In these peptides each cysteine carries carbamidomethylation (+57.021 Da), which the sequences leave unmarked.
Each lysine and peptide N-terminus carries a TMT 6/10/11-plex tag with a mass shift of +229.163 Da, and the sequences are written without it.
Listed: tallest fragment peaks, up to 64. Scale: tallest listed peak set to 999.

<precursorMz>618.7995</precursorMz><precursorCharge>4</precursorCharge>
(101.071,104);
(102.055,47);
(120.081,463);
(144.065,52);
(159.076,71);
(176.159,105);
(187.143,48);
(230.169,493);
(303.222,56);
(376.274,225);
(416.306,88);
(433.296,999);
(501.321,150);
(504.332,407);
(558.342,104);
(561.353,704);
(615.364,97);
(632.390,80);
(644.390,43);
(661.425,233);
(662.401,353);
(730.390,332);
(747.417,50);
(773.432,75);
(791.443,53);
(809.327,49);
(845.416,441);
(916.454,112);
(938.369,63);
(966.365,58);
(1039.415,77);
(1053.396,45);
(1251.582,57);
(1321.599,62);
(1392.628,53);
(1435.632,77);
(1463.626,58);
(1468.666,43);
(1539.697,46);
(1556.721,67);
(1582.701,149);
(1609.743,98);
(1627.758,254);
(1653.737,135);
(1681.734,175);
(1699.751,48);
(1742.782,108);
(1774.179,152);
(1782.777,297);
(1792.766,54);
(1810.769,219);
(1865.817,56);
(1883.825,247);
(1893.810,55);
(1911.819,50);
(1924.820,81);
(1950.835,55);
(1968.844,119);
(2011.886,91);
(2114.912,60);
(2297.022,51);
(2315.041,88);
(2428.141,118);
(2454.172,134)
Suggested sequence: not identified

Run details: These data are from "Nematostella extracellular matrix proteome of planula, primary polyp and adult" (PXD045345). Sample origin: Nematostella vectensis. Experimental condition: material: decellularized mesoglea (extracellular matrix). Peptides were produced with trypsin as the protease. Instrument used: Q Exactive.